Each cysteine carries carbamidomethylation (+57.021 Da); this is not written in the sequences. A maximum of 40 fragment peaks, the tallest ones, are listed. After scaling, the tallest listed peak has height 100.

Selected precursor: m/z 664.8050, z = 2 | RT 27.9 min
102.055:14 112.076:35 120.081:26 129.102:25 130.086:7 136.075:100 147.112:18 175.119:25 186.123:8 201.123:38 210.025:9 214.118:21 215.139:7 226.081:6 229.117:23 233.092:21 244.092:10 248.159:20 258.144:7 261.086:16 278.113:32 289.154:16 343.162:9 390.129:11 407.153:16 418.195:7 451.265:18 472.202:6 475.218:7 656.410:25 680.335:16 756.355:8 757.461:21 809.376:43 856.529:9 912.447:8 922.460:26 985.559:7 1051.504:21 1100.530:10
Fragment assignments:
- 175.12: y1 +R
- 451.27: y3 +YL
- 680.34: y5 +ND
- 809.38: y6 +Q[Deamidated]
- 922.46: y7 +I
- 1051.50: y8 +E
- 278.11: b2 +YN
- 407.15: b3 +E
- 261.09: b2-NH3
- 390.13: b3-NH3
- 226.08: int. NE-H2O
- 244.09: int. NE
- 472.20: int. IQ[Deamidated]ND
- 102.06: immonium E
- 136.08: immonium Y
Sequence: YNEIQ[Deamidated]NDYLR
Estimated confidence: good, 90%
Chemical formula: C58H85N15O21
Theoretical neutral mass: 1327.6044 Da
Error: -6.8 ppm
Share of listed intensity explained: 48%
Protein: 1-phosphatidylinositol 4,5-bisphosphate phosphodiesterase beta-1 (PLCB1, Q9NQ66)
Position in protein: 952-961
Taxon: Homo sapiens
Neutral mass: 1327.595 Da
Order not shown by the fragments: Y1-N2, N6-D7, Y8-L9

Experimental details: The sample derives from Homo sapiens. Conditions of this sample: run type: fraction series; material: post-mortem brain tissue; clinical group: dementia; fraction: ERLIC fraction 06. Proteins were proteolysed with trypsin. The fragments were produced by HCD.